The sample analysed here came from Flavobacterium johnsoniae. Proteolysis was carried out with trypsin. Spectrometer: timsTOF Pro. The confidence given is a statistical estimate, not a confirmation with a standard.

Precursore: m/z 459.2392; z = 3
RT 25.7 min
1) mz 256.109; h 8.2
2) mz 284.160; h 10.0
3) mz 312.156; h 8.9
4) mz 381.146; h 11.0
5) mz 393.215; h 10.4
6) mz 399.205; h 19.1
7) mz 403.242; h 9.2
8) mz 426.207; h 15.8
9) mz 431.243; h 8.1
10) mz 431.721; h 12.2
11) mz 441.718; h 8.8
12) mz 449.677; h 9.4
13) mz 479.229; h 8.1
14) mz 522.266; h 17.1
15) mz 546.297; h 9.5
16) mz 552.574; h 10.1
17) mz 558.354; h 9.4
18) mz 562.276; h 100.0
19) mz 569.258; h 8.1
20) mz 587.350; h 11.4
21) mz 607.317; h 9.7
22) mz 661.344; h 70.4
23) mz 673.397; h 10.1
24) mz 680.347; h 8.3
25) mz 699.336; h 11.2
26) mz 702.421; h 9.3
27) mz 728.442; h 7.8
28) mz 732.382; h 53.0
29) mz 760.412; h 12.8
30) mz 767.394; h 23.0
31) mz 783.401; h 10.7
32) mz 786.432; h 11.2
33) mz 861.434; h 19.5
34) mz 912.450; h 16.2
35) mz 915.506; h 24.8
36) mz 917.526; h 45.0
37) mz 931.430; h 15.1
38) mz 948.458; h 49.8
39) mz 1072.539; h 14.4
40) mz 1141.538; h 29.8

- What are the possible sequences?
  TVNLSEAVYSHR (prob. 99%)

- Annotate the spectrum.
  562.28 → y(4)
661.34 → y(5)
732.38 → y(6)
948.46 → y(8)
931.43 → y(8)-NH3
522.27 → y(9)-H2O²⁺

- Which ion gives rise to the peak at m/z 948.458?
  The ion y(8) gives the peak at m/z 948.458; it corresponds to the last 8 residues (SEAVYSHR), charge 1+.

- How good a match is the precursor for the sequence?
  A theoretical m/z of 459.2370 puts the error at +4.8 ppm.

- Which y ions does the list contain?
  y4, y5, y6 and y8.

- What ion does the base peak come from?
  The ion at m/z 562.276 is y(4), corresponding to the last 4 residues (YSHR), charge 1+.